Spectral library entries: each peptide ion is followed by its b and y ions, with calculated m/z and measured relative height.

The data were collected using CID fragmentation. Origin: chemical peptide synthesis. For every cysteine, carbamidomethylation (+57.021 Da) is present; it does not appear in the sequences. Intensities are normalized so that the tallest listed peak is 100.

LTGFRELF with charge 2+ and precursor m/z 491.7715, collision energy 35
* (166.086;22) "y1"
* (215.139;31) "b2"
* (279.170;3) "y2"
* (352.690;2) "b6 2+"
* (356.195;2) "y5 2+"
* (384.706;8) "y6 2+"
* (408.213;2) "y3"
* (409.232;21) "b7 2+"
* (419.229;2) "b4"
* (435.229;11) "y7 2+"
* (564.314;6) "y4"
* (575.330;2) "b5"
* (704.373;6) "b6"
* (711.382;4) "y5"
* (768.404;100) "y6"
* (817.457;48) "b7"
* (869.452;11) "y7"

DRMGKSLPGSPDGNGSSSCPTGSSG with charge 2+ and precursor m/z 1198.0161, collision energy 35
* (460.197;2) "b4"
* (505.225;23) "y6"
* (588.292;9) "b5"
* (649.812;1) "b13 2+"
* (665.256;9) "y7"
* (675.324;5) "b6"
* (752.288;4) "y8"
* (778.860;2) "b16 2+"
* (788.408;60) "b7"
* (822.376;1) "b17 2+"
* (839.320;4) "y9"
* (865.892;2) "b18 2+"
* (885.461;6) "b8"
* (926.352;3) "y10"
* (942.483;10) "b9"
* (945.907;5) "b19 2+"
* (968.421;2) "y21 2+"
* (983.373;7) "y11"
* (994.433;5) "b20 2+"
* (1029.515;25) "b10"
* (1044.957;4) "b21 2+"
* (1062.452;2) "y23 2+"
* (1073.468;3) "b22 2+"
* (1097.416;2) "y12"
* (1116.984;7) "b23 2+"
* (1126.567;10) "b11"
* (1140.503;52) "y24 2+"
* (1154.438;59) "y13"
* (1160.500;13) "b24 2+"
* (1241.594;100) "b12"
* (1298.616;4) "b13"
* (1366.518;23) "y15"
* (1412.659;10) "b14"
* (1453.550;5) "y16"
* (1469.680;3) "b15"
* (1510.571;4) "y17"
* (1556.712;4) "b16"
* (1607.624;75) "y18"
* (1643.744;2) "b17"
* (1720.708;7) "y19"
* (1730.776;3) "b18"
* (1807.740;5) "y20"
* (1890.807;7) "b19"
* (1992.856;2) "y22"

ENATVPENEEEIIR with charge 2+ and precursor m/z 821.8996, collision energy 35
* (451.733;1) "y7 2+"
* (515.246;10) "b5"
* (516.254;2) "y8 2+"
* (564.780;3) "y9 2+"
* (614.314;1) "y10 2+"
* (902.458;1) "y7"
* (1128.553;100) "y9"
* (1227.622;4) "y10"
* (1328.669;2) "y11"